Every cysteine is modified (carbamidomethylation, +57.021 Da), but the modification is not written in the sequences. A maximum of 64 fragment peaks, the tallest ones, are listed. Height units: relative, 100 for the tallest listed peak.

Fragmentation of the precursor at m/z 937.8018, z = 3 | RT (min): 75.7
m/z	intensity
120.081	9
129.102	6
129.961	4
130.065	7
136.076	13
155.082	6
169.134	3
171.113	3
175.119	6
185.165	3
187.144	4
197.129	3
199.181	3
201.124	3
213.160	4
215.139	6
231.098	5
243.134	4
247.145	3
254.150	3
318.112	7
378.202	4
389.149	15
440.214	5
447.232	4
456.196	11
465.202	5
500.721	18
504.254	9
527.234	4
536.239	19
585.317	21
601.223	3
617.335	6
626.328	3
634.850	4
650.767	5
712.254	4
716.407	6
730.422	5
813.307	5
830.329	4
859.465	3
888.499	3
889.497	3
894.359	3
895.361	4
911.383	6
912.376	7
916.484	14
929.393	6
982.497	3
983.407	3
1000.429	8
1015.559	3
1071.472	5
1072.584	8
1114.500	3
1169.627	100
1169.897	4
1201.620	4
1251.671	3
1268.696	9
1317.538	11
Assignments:
* 175.119 = y1+ +R
* 447.232 = y4+ +GSQ
* 504.254 = y5+ +G
* 617.335 = y6+ +I
* 730.422 = y7+ +I
* 859.465 = y8+ +E
* 916.484 = y9+ +G
* 1015.559 = y10+ +V
* 1072.584 = y11+ +G
* 1169.627 = y12+ +P
* 585.317 = y12++
* 1268.696 = y13+ +V
* 634.850 = y13++
* 601.223 = b5+
* 830.329 = b7+ +QT
* 929.393 = b8+ +V
* 1000.429 = b9+ +A
* 1071.472 = b10+ +A
* 1317.538 = b12+ +MD
* 1251.671 = y13-NH3+
* 712.254 = b6-NH3+
* 813.307 = b7-NH3+
* 911.383 = b8-H2O+
* 912.376 = b8-NH3+
* 983.407 = b9-NH3+
* 155.082 = int PG
* 169.134 = int VP-CO
* 171.113 = int VA
* 185.165 = int LV-CO
* 197.129 = int VP
* 201.124 = int TV
* 213.160 = int LV
* 215.139 = int EI-CO
* 243.134 = int EI
* 254.150 = int VPG
* 318.112 = int AMD
* 389.149 = int AAMD
* 440.214 = int PGVGE
Suggested sequence: QNDDQQTVAAMDLLVPGVGEIIGGSQR (99%)
Precursor error: -1.2 ppm; Bonds covered: 17 of 26; Species: Dehalobacter restrictus; Observed mass: 2810.384 Da

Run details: Biological source: Dehalobacter restrictus. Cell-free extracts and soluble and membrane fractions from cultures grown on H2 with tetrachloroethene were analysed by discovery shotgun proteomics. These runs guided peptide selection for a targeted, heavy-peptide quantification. enzyme=trypsin. For these measurements the instrument was Orbitrap Exploris 480 and fragmentation was done by HCD.